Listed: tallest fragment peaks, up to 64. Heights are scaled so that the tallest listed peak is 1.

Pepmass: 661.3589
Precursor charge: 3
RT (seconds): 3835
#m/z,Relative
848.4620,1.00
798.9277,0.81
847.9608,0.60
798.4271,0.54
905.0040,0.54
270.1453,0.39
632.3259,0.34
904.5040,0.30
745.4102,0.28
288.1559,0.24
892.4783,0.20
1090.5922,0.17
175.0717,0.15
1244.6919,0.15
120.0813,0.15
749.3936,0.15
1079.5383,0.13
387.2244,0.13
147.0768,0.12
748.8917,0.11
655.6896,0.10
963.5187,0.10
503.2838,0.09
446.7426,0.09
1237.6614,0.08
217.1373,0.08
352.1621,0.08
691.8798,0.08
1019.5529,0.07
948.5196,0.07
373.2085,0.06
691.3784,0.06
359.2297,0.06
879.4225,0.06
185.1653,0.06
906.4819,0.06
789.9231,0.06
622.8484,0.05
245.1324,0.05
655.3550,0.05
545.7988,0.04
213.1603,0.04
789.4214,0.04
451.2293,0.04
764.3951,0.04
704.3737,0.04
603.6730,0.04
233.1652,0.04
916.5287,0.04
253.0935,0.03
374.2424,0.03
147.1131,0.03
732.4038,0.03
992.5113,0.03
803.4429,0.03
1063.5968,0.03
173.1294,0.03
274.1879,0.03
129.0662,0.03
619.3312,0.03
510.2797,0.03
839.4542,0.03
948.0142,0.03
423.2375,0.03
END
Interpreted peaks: 147.1131 -> y1, 374.2424 -> y3, 503.2838 -> y4, 632.3259 -> y5, 745.4102 -> y6, 373.2085 -> y6++, 892.4783 -> y7, 446.7426 -> y7++, 963.5187 -> y8, 1244.6919 -> y11, 622.8484 -> y11++, 691.3784 -> y12++, 748.8917 -> y13++, 798.4271 -> y14++, 847.9608 -> y15++, 904.5040 -> y16++, 948.0142 -> y17++, 175.0717 -> b2, 288.1559 -> b3, 387.2244 -> b4, 1019.5529 -> b10, 510.2797 -> b10++, 1090.5922 -> b11, 545.7988 -> b11++, 1237.6614 -> b12, 619.3312 -> b12++, 789.4214 -> y14-H2O++, 839.4542 -> y15-NH3++, 270.1453 -> b3-H2O, 147.0768 -> a2, 359.2297 -> a4, 655.3550 -> precursor-H2O+++, 655.6896 -> precursor-NH3+++, 185.1653 -> internal-LV-CO, 213.1603 -> internal-LV, 253.0935 -> internal-DH, 352.1621 -> internal-VDH, 451.2293 -> internal-VVDH, 120.0813 -> imm F, 691.8798 -> y12++ isotope, 749.3936 -> y13++ isotope, 789.9231 -> y14-H2O++ isotope, 798.9277 -> y14++ isotope, 848.4620 -> y15++ isotope, 905.0040 -> y16++ isotope
Top candidate: SSLVVDHPALAFLEENLK - 99%
Mods: none | Elemental formula: C90H144N22O28 | Intensity explained: 90% | Bonds covered: 14 of 17 | Protein: Volume-regulated anion channel subunit LRRC8B (LRRC8B, Q6P9F7) | Residues: 473-490 | Taxon: Homo sapiens | Residues whose order the peaks leave open: P8-L10, N16-L17

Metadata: Source species: Homo sapiens. Fragmentation used: HCD.